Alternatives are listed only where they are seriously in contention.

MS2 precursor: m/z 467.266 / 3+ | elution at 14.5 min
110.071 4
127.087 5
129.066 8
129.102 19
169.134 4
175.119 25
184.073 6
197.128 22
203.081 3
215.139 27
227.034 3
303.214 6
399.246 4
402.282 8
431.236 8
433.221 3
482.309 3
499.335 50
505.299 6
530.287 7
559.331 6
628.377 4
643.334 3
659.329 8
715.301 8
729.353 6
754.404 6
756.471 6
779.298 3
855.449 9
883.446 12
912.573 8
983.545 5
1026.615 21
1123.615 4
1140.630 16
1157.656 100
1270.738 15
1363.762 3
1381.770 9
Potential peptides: {"EIMNRKEPVKR": "99%"}
Mods: none | Calculated monoisotopic mass: 1398.7766 Da | Explained intensity: 74% | Cleavages seen: 10 of 10 | Order taken from the database: none
Interpreted peaks: 175.12 (y1), 303.21 (y2), 402.28 (y3), 499.34 (y4), 628.38 (y5), 756.47 (y6), 912.57 (y7), 1026.62 (y8), 1157.66 (y9), 1270.74 (y10), 482.31 (y4-NH3), 505.30 (y8-NH3^2), 1140.63 (y9-NH3), 754.40 (b6-H2O), 883.45 (b7-H2O), 215.14 (a2), 169.13 (internal-PV-CO), 197.13 (internal-PV), 399.25 (internal-NRK), 530.29 (internal-MNRK)

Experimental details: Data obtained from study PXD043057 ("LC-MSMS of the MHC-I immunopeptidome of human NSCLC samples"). Sample from Homo sapiens. Conditions of this sample: material: lung tumor tissue; clinical group: non-small cell lung carcinoma; extract: MHC class I immunoprecipitation (W6/32), eluted peptides. These are peptides measured without any protease digest. Data acquired on orbitrap.